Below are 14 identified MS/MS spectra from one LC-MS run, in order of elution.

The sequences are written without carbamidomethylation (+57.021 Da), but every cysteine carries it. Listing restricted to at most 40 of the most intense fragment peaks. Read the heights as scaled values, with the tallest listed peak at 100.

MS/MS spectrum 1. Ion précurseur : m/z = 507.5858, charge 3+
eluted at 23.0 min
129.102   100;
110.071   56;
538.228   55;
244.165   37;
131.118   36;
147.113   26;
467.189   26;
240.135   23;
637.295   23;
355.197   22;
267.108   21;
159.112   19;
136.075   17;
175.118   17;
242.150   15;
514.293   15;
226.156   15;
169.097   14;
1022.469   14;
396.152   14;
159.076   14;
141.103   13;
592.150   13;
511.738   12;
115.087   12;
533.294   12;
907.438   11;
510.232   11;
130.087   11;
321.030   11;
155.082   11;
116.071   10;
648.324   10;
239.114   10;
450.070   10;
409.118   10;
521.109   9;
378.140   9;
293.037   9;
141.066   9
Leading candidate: LQASVDGTTDKKEE
ID confidence: 90%
Runners-up: none
Elemental formula: C62H105N17O27; Calculated mass: 1519.7366 Da; Error: -0.7 ppm; Protein: B-cell receptor-associated protein (BCAP31, G1TER3); Precursor neutral mass: 1519.736 Da; Residues whose order the peaks leave open: L1-Q2, A3-V5, G7-T9, K11-E14
Fragment assignments: 533.294 [y4]; 648.324 [y5]; 907.438 [y8]; 1022.469 [y9]; 511.738 [y9(2+)]; 242.150 [b2]

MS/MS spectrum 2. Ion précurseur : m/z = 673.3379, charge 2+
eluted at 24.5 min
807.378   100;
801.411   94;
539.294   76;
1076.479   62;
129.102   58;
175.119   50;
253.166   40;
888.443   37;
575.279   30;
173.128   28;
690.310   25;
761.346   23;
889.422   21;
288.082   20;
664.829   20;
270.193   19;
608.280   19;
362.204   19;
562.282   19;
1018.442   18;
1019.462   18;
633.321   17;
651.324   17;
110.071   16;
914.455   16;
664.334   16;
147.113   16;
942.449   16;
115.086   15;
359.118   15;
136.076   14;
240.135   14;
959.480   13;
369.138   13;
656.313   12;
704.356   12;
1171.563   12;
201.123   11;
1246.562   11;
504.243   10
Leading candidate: IRGPDGSCVTQR
ID confidence: 90%
Runners-up: none
Elemental formula: C53H92N20O19S; Calculated mass: 1344.6568 Da; Error: +3.3 ppm; Protein: Pyridoxal kinase (PDXK, G1U2B5); Precursor neutral mass: 1344.661 Da; Residues whose order the peaks leave open: I1-R2, P4-D5, G6-V9, T10-Q11
Fragment assignments: 175.119 [y1]; 807.378 [y7]; 1019.462 [y9]; 1076.479 [y10]; 270.193 [b2]; 539.294 [b5]; 942.449 [b9]; 1171.563 [b11]; 608.280 [y11-NH3(2+)]; 253.166 [b2-NH3]; 914.455 [a9]; 664.334 [precursor-H2O(2+)]; 664.829 [precursor-NH3(2+)]; 173.128 [VT-CO internal]; 201.123 [VT internal]

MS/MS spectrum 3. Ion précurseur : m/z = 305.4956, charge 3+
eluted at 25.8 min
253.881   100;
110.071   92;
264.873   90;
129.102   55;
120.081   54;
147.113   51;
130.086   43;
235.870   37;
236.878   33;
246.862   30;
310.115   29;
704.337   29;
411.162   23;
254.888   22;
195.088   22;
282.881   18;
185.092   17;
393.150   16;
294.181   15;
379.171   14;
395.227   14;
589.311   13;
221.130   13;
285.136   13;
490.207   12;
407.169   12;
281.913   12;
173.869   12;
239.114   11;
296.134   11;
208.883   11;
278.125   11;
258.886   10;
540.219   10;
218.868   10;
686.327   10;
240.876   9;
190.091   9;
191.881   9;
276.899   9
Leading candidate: LPDGHTFK
ID confidence: 99%
Runners-up: none
Elemental formula: C42H63N11O12; Calculated mass: 913.4658 Da; Error: -0.9 ppm; Protein: Galectin (LGALS1, G1TPZ1); Precursor neutral mass: 913.465 Da; Residues whose order the peaks leave open: L1-P2, G4-H5
Fragment assignments: 147.113 [y1]; 294.181 [y2]; 395.227 [y3]; 589.311 [y5]; 704.337 [y6]; 129.102 [y1-H2O]; 130.086 [y1-NH3]; 686.327 [y6-H2O]; 278.125 [GHT-H2O internal]; 296.134 [GHT internal]; 310.115 [DGH internal]; 407.169 [PDGH internal]; 411.162 [DGHT internal]; 110.071 [imm. H]; 120.081 [imm. F]

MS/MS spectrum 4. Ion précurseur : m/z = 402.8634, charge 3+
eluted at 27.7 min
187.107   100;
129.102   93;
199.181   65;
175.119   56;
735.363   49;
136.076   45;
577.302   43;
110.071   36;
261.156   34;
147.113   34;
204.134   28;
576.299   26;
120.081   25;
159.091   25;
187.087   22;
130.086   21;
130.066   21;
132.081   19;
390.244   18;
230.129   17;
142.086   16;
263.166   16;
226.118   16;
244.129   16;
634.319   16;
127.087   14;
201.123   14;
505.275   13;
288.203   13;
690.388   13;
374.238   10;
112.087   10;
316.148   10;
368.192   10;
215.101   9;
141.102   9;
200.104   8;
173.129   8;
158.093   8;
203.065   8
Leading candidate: DVAWTEDSKR
ID confidence: 99%
Runners-up: none
Elemental formula: C51H79N15O19; Calculated mass: 1205.5677 Da; Error: +0.6 ppm; Protein: WD repeat-containing protein 1 (WDR1, G1SHS7); Precursor neutral mass: 1205.568 Da; Residues whose order the peaks leave open: D1-V2, A3-W4, S8-K9
Fragment assignments: 175.119 [y1]; 390.244 [y3]; 505.275 [y4]; 634.319 [y5]; 735.363 [y6]; 368.192 [y6(2+)]; 215.101 [b2]; 158.093 [y1-NH3]; 187.107 [a2]; 112.087 [imm. R-NH3]; 159.091 [imm. W]

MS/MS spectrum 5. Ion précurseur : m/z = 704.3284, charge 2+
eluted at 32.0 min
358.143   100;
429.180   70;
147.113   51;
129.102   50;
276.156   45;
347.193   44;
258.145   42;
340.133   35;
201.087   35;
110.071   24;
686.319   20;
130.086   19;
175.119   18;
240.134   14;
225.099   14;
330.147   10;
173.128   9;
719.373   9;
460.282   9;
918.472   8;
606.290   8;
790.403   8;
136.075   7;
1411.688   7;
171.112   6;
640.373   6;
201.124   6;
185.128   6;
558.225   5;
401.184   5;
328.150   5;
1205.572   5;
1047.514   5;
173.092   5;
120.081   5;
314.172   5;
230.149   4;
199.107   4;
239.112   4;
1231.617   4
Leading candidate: MAGTEQALSSAGER
ID confidence: 90%
Runners-up: none
Elemental formula: C55H94N18O23S; Calculated mass: 1406.6460 Da; Error: -2.7 ppm; Protein: Laminin subunit beta 2 (LAMB2, G1SN83); Precursor neutral mass: 1406.642 Da; Residues whose order the peaks leave open: M1-A2, G3-T4, S9-E13
Fragment assignments: 175.119 [y1]; 606.290 [y6]; 719.373 [y7]; 790.403 [y8]; 918.472 [y9]; 1047.514 [y10]; 1205.572 [y12]

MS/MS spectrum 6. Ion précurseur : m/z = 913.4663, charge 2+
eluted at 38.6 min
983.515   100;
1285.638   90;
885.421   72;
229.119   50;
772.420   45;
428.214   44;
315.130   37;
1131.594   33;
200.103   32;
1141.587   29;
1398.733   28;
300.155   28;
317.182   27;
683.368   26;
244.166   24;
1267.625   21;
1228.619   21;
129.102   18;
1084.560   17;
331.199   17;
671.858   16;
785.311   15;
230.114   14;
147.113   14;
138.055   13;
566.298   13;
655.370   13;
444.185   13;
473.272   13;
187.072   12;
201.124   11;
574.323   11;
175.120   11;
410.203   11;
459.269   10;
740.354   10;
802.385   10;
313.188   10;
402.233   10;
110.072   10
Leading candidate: IDAQLGSGTPNPTTAASPK
ID confidence: 99%
Runners-up: none
Elemental formula: C77H128N22O29; Calculated mass: 1824.9218 Da; Error: -2.0 ppm; Protein: NAD-dependent protein deacetylase sirtuin-2 (SIRT2, G1TWQ3); Precursor neutral mass: 1824.918 Da; Residues whose order the peaks leave open: I1-D2, P10-N11, P12-T13
Fragment assignments: 147.113 [y1]; 244.166 [y2]; 331.199 [y3]; 402.233 [y4]; 473.272 [y5]; 574.323 [y6]; 772.420 [y8]; 983.515 [y10]; 1084.560 [y11]; 1141.587 [y12]; 1228.619 [y13]; 1285.638 [y14]; 1398.733 [y15]; 229.119 [b2]; 300.155 [b3]; 428.214 [b4]; 129.102 [y1-H2O]; 313.188 [y3-H2O]; 1267.625 [y14-H2O]; 410.203 [b4-H2O]; 201.124 [a2]; 187.072 [DA internal]; 200.103 [AQ internal]; 230.114 [AAS internal]; 315.130 [DAQ internal]

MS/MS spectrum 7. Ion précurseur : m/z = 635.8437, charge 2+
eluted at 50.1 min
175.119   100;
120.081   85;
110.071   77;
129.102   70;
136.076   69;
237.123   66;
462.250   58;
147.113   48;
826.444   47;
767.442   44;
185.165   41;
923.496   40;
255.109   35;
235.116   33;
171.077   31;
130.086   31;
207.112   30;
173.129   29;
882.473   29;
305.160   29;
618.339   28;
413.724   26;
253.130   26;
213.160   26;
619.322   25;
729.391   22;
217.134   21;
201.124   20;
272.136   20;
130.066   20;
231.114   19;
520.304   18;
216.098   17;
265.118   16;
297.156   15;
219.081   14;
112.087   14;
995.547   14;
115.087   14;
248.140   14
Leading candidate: SFLPPGPTEGLR
ID confidence: 90%
Runners-up: none
Elemental formula: C58H91N15O17; Calculated mass: 1269.6717 Da; Error: +0.9 ppm; Protein: Methylosome subunit pICln (CLNS1A, G1THY2); Precursor neutral mass: 1269.673 Da; Residues whose order the peaks leave open: S1-L3, G6-L11
Fragment assignments: 175.119 [y1]; 729.391 [y7]; 826.444 [y8]; 413.724 [y8(2+)]; 923.496 [y9]; 462.250 [y9(2+)]; 207.112 [a2]; 112.087 [imm. R-NH3]; 120.081 [imm. F]

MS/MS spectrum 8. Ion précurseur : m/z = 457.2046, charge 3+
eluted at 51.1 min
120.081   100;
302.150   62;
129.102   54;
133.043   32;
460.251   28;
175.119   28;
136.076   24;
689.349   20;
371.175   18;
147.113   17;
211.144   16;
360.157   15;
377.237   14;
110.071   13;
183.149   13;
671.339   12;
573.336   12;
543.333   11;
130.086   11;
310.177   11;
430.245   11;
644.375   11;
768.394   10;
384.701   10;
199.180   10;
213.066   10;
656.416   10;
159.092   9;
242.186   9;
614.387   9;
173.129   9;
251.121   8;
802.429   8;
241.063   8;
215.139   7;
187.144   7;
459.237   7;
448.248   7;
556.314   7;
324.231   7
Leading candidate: MFECITEHFR
ID confidence: 90%
Runners-up: none
Elemental formula: C60H88N16O17S2; Calculated mass: 1368.5955 Da; Error: -2.6 ppm; Protein: Pyridoxal phosphatase (A0A5F9CEN7); Precursor neutral mass: 1368.592 Da; Residues whose order the peaks leave open: M1-C4, T6-F9
Fragment assignments: 175.119 [y1]; 689.349 [y5]; 802.429 [y6]; 671.339 [y5-H2O]; 251.121 [a2]; 110.071 [imm. H]; 120.081 [imm. F]; 133.043 [imm. C(cam)]

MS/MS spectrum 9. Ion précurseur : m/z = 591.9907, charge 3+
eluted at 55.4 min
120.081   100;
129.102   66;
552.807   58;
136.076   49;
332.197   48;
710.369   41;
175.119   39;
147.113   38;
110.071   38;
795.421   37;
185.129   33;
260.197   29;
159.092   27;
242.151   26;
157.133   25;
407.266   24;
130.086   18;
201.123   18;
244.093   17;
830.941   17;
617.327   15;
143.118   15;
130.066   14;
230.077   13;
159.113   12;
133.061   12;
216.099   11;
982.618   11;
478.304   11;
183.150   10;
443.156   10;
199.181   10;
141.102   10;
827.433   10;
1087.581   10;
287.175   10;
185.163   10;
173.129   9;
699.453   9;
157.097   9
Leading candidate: LAGLWEPQAPRPWPR
ID confidence: 99%
Runners-up: none
Elemental formula: C84H124N24O19; Calculated mass: 1772.9475 Da; Error: +1.6 ppm; Protein: Polyamine oxidase (PAOX, G1SDD7); Precursor neutral mass: 1772.950 Da; Residues whose order the peaks leave open: P7-P14
Fragment assignments: 175.119 [y1]; 552.807 [y9(2+)]; 617.327 [y10(2+)]; 710.369 [y11(2+)]; 795.421 [y13(2+)]; 830.941 [y14(2+)]; 185.129 [b2]; 242.151 [b3]; 1087.581 [y9-NH3]; 157.133 [a2]; 159.092 [imm. W]

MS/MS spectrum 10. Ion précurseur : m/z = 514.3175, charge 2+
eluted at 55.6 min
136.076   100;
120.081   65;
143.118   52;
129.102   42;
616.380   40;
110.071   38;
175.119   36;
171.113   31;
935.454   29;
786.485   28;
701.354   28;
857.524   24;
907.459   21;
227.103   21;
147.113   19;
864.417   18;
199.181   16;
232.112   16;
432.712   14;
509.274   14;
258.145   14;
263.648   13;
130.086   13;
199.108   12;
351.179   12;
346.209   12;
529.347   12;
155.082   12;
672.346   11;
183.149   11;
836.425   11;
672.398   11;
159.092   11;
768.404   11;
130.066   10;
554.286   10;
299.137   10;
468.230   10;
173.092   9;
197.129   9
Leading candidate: GLAGLSAGLLR
ID confidence: 99%
Runners-up: none
Elemental formula: C45H82N14O13; Calculated mass: 1026.6186 Da; Error: +1.8 ppm; Precursor neutral mass: 1026.620 Da; Residues whose order the peaks leave open: G1-L2, G4-L5, A7-L10
Fragment assignments: 175.119 [y1]; 529.347 [y5]; 616.380 [y6]; 786.485 [y8]; 857.524 [y9]; 171.113 [b2]; 143.118 [a2]; 258.145 [GLS internal]

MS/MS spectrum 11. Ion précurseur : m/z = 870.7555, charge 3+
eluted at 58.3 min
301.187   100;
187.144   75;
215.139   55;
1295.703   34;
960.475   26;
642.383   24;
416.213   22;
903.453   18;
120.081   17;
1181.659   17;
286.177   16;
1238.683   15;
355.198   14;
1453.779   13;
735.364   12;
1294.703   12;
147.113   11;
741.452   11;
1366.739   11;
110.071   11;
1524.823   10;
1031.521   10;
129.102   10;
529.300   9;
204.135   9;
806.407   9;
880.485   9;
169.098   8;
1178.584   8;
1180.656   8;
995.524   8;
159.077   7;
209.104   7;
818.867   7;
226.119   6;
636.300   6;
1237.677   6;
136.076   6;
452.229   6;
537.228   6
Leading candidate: QYLVFHDEDSVVFAGPAGSSVETR
ID confidence: 90%
Runners-up: none
Elemental formula: C116H172N30O39; Calculated mass: 2609.2398 Da; Error: +1.9 ppm; Protein: Acylamino-acid-releasing enzyme (APEH, P25154); Precursor neutral mass: 2609.245 Da; Residues whose order the peaks leave open: Q1-D7, E8-V12, G15-P16, G18-R24
Fragment assignments: 735.364 [y7]; 806.407 [y8]; 960.475 [y10]; 1031.521 [y11]; 1178.584 [y12]; 903.453 [b7]; 452.229 [b7(2+)]; 110.071 [imm. H]; 120.081 [imm. F]; 136.076 [imm. Y]
Probably mixed in: TLASAGGPDNLVLLDPGK (2+, m/z 869.47): 147.113 [y1]; 204.135 [y2]; 215.139 [b2]; 286.177 [b3]; 301.187 [y3]; 529.300 [y5]; 642.383 [y6]; 741.452 [y7]; 1294.703 [y13]

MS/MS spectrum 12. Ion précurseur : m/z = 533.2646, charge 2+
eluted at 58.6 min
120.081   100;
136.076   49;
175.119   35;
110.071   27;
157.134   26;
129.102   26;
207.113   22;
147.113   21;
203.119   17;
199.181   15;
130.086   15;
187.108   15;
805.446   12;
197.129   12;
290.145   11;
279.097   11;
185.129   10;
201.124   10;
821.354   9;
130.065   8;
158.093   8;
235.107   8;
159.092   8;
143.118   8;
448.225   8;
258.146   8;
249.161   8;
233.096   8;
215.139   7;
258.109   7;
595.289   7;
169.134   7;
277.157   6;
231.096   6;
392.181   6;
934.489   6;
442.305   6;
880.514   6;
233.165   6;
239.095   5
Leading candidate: MESLMWIR
ID confidence: 90%
Runners-up: none
Elemental formula: C47H76N12O12S2; Calculated mass: 1064.5147 Da; Error: -0.1 ppm; Protein: D-ribitol-5-phosphate cytidylyltransferase (CRPPA, G1U4Y8); Precursor neutral mass: 1064.515 Da; Residues whose order the peaks leave open: S3-I7
Fragment assignments: 175.119 [y1]; 805.446 [y6]; 934.489 [y7]; 158.093 [y1-NH3]; 233.096 [a2]; 159.092 [imm. W]

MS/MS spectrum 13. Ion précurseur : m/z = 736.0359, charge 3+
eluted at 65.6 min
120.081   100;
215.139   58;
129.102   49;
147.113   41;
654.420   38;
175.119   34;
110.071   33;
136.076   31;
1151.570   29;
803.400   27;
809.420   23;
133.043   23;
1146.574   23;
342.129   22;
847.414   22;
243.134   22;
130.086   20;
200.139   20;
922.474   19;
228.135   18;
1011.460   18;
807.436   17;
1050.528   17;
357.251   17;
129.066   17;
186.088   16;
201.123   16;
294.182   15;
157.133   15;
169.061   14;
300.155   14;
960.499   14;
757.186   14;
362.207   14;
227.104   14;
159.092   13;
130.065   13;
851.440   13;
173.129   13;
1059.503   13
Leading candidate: ELALSSPEDLTQDFEDLKR
ID confidence: 90%
Runners-up: none
Elemental formula: C95H152N24O36; Calculated mass: 2205.0801 Da; Error: +2.6 ppm; Protein: Microtubule associated protein 1A (MAP1A, G1SNP7); Precursor neutral mass: 2205.086 Da; Residues whose order the peaks leave open: E1-L2, A3-S6, P7-L10, F14-K18
Fragment assignments: 175.119 [y1]; 807.436 [y6]; 922.474 [y7]; 1050.528 [y8]; 1151.570 [y9]; 803.400 [y13(2+)]; 243.134 [b2]; 200.139 [y3-NH3(2+)]; 215.139 [a2]; 342.129 [PED internal]; 120.081 [imm. F]

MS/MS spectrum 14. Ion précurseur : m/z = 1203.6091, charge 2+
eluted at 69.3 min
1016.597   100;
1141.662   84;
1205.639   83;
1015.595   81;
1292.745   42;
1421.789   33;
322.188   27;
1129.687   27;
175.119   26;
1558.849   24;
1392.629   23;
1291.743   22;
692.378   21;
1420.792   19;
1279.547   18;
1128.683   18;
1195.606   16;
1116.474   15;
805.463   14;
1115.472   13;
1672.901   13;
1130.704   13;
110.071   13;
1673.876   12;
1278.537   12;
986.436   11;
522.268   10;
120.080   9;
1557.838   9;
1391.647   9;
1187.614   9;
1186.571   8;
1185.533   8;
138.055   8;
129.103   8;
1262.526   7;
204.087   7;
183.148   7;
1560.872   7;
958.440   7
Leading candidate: IANDSSFNHEYLPILGLAEFR
ID confidence: 99%
Runners-up: none
Elemental formula: C110H164N28O33; Calculated mass: 2405.2016 Da; Error: +0.9 ppm; Protein: Aspartate aminotransferase (GOT1, A0A5F9D445); Precursor neutral mass: 2405.204 Da; Residues whose order the peaks leave open: I1-N8, P13-I14, G16-L17, A18-E19
Fragment assignments: 175.119 [y1]; 322.188 [y2]; 522.268 [y4]; 692.378 [y6]; 805.463 [y7]; 1015.595 [y9]; 1128.683 [y10]; 1291.743 [y11]; 1420.792 [y12]; 1557.838 [y13]; 986.436 [b9]; 1115.472 [b10]; 1278.537 [b11]; 1391.647 [b12]; 958.440 [a9]; 110.071 [imm. H]; 120.080 [imm. F]; 1016.597 [y9 iso1]; 1116.474 [b10 iso1]; 1279.547 [b11 iso1]; 1421.789 [y12 iso1]

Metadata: The analysed material came from Oryctolagus cuniculus. Peptides were produced with trypsin as the protease. What were the spectra measured on? Orbitrap Exploris 240.